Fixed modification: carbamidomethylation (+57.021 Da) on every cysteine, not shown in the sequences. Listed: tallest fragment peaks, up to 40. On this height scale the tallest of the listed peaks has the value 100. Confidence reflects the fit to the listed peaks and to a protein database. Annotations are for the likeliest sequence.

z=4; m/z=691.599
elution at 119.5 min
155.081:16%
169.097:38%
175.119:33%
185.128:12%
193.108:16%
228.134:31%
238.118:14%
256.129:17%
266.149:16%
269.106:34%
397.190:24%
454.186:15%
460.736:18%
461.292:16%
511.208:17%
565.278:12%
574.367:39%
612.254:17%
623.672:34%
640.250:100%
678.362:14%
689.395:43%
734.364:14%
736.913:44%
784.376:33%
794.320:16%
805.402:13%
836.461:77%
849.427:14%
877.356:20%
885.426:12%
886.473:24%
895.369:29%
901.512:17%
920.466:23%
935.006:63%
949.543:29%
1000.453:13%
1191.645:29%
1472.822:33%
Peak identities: y1 175.119, y5 574.367, y6 689.395, y7 836.461, y8 949.543, y11 1191.645, y14 1472.822, y14++ 736.913, y17++ 886.473, y18++ 935.006, y18+++ 623.672, b2 269.106, b5 454.186, b6 511.208, b7 640.250, b9 794.320, b10 895.369, b10-H2O 877.356, a7 612.254, PG internal 155.081, PA internal 169.097, AL internal 185.128, PGT-H2O internal 238.118, PGT internal 256.129, PPA internal 266.149, PPAM internal 397.190, PPAMPA internal 565.278
Sequences that fit: {"HMGGAGEPGTPPAMPALGNALFDLTGKR": "99%"}
Modifications: none; Calculated monoisotopic mass: 2762.3632 Da; Bond coverage: 14 of 27; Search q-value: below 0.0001; From protein: Isoquinoline 1-oxidoreductase, beta subunit, putative (SPO2827, Q5LPM1); Precursor neutral mass: 2762.367 Da

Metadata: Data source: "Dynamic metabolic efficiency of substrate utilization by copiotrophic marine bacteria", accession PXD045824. Species listed for the study: Alteromonas macleodii and Ruegeria pomeroyi DSS-3. The enzyme used for digestion was trypsin. Mass spectrometer: Orbitrap Fusion.